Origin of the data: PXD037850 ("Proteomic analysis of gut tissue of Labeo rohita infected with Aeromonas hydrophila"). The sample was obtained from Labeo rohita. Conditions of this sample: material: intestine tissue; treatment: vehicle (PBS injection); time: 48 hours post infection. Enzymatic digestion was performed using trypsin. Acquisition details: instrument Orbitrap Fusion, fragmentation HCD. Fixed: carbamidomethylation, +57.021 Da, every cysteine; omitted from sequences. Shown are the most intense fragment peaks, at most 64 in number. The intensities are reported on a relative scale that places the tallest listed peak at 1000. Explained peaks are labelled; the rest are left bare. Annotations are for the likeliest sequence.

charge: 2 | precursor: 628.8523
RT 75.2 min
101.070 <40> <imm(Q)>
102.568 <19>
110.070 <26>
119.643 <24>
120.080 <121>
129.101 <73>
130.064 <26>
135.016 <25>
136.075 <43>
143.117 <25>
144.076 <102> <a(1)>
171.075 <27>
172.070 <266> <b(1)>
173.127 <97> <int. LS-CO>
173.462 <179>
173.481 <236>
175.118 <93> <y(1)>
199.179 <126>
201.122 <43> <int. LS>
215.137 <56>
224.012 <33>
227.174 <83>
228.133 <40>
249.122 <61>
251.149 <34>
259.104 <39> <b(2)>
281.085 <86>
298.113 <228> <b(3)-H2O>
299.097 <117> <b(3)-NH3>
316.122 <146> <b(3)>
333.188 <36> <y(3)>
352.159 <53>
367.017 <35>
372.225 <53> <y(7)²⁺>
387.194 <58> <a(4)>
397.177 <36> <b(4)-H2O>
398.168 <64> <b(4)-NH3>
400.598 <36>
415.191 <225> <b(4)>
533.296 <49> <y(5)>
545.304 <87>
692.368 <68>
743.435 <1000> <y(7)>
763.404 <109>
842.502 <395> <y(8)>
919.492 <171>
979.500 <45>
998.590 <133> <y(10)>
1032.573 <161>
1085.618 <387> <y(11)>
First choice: (+43.01)-QSGVVPLSIGTR
Confidence in the match: 85%
Error: +1.3 ppm; Bond coverage: 8 of 11; Measured neutral mass: 1255.690 Da